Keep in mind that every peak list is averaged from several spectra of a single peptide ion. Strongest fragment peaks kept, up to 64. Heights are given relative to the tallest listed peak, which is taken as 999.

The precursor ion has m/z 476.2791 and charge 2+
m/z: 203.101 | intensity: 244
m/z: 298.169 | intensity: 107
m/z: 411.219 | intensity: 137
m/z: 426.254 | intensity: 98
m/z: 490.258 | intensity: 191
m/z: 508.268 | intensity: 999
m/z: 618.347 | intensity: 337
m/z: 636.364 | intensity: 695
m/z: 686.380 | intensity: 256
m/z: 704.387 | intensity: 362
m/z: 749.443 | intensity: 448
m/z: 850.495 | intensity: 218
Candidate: TTLKPYTK
Confidence in the match: 99%
Mods: none; Matched intensity: 98%; Backbone bonds with an ion: 6 of 7; Order taken from the database: T7-K8
Fragment annotation: 203.10 -> b2, 298.17 -> b3-H2O, 411.22 -> y3, 490.26 -> y4-H2O, 508.27 -> y4, 618.35 -> y5-H2O, 636.36 -> y5, 686.38 -> b6-H2O, 704.39 -> b6, 749.44 -> y6, 850.50 -> y7

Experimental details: The sample was taken from Zea mays. Fragmented using CID.